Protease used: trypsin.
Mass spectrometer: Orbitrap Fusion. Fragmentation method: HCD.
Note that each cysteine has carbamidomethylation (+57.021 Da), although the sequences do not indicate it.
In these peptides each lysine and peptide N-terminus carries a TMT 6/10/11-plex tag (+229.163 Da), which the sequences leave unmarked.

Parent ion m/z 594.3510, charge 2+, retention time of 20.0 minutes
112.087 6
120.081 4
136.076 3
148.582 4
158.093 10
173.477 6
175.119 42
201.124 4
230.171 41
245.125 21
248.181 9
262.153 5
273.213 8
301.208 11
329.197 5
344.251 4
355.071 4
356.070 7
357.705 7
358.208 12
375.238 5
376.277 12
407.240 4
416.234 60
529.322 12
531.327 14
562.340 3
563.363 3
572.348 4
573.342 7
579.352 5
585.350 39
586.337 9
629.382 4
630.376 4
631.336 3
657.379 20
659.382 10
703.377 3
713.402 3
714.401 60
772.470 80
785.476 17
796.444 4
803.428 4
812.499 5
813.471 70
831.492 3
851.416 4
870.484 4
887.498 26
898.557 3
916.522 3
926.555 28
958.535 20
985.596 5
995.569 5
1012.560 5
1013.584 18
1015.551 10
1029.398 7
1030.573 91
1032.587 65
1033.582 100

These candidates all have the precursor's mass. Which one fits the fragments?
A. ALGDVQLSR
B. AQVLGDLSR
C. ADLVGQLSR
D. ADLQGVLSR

Option D. Matched b and y ions by option: 9 for A, 8 for B, 12 for C and 15 for D.

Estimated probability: 0.99
Peak assignments:
ion	m/z
Imm-R-NH3	112.087
y(1)-NH3	158.093
y(1)	175.119
internal-LS	201.124
whole tag	230.171
y(2)-NH3	245.125
y(2)	262.153
a(1)	273.213
b(1)	301.208
y(3)-NH3	358.208
y(3)	375.238
b(2)	416.234
b(3)	529.322
y(5)	531.327
precursor-H2O++	585.350
a(4)	629.382
b(4)	657.379
y(6)	659.382
b(5)	714.401
y(7)	772.470
a(6)	785.476
b(6)-NH3	796.444
b(6)	813.471
y(8)	887.498
a(7)	898.557
b(7)	926.555
a(8)	985.596
b(8)-H2O	995.569
b(8)	1013.584